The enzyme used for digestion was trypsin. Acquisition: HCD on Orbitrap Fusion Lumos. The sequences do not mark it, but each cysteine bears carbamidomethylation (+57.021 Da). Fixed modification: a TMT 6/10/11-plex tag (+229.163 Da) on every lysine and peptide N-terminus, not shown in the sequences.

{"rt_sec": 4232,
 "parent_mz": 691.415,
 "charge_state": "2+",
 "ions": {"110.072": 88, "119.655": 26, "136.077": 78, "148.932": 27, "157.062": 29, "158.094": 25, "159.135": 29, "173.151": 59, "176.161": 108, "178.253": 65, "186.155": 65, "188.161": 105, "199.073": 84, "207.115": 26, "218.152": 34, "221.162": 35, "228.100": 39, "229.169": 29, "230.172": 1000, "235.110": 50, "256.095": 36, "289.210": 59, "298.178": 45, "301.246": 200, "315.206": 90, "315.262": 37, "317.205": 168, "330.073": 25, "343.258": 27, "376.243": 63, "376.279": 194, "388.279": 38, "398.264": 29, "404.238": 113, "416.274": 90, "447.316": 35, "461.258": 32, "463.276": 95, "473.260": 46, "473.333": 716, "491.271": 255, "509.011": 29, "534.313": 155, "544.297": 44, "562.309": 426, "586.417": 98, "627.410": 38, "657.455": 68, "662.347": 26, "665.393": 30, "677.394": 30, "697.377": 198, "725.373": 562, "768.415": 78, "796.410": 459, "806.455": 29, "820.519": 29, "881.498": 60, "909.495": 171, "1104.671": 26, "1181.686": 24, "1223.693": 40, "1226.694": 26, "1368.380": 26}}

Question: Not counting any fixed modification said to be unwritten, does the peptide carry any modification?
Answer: None to report.

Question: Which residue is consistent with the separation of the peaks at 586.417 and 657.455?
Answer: The spacing of 71.038 matches alanine (A), whose residue mass is 71.037.

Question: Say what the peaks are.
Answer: 136.077 (Imm-Y), 207.115 (internal AY-CO), 230.172 (tag ion), 235.110 (internal AY), 289.210 (a1), 317.205 (b1), 376.243 (a2), 376.279 (y1), 404.238 (b2), 463.276 (a3), 473.260 (b3-H2O), 473.333 (y2), 491.271 (b3), 534.313 (a4), 544.297 (b4-H2O), 562.309 (b4), 586.417 (y3), 657.455 (y4), 697.377 (a5), 725.373 (b5), 768.415 (a6), 796.410 (b6), 820.519 (y5), 881.498 (a7), 909.495 (b7)

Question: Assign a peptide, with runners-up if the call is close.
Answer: SSSAYALPK
Est. probability: 99%

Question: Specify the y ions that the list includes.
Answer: y1, y2, y3, y4 and y5.

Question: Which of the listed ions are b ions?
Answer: b1, b2, b3, b4, b5, b6 and b7.